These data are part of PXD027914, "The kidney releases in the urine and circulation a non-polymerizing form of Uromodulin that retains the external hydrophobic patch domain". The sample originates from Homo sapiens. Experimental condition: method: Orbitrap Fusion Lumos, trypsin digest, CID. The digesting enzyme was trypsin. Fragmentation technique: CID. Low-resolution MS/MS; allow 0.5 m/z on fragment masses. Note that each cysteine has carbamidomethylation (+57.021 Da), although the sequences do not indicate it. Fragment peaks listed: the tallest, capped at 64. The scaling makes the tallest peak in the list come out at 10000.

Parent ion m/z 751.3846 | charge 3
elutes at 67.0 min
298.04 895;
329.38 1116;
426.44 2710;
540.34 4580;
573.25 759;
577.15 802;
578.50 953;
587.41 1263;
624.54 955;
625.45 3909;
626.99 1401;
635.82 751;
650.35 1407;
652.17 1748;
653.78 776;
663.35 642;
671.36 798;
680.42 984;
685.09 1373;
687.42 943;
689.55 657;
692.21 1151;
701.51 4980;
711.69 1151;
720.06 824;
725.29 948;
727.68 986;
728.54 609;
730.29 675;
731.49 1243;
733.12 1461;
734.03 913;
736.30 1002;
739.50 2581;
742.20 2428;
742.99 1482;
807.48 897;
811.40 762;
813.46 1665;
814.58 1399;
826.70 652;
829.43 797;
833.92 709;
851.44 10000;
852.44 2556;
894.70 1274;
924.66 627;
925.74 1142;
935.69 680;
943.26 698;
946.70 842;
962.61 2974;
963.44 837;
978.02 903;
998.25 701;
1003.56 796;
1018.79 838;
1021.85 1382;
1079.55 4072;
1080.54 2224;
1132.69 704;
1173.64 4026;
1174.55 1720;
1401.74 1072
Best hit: PLSPEKYVTSAPMPEPQAPGR
Conf.: 90%
Other possibilities: nothing close
Modified residues: none
Elemental formula: C100H158N26O31S
Monoisotopic mass: 2251.1307 Da
Mass error: +0.6 ppm
Cleavages seen: 8 of 20
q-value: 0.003
Neutral mass: 2251.132 Da
Peptide ends: one end was not made by the enzyme
What each peak is: 851.44 is y8; 701.51 is b13++; 540.34 is y10++; 1079.55 is y10; 1173.64 is b11; 625.45 is y6; 962.61 is b18++; 426.44 is y8++; 852.44 is y8 isotope; 1080.54 is y10 isotope; 1174.55 is b11 isotope; 626.99 is b12-H2O++; 1021.85 is y19++; 587.41 is b11++; 1401.74 is b13; 736.30 is y7-H2O; 578.50 is b11-H2O++; 978.02 is y18++; 298.04 is b3; 577.15 is y16+++; 635.82 is b12++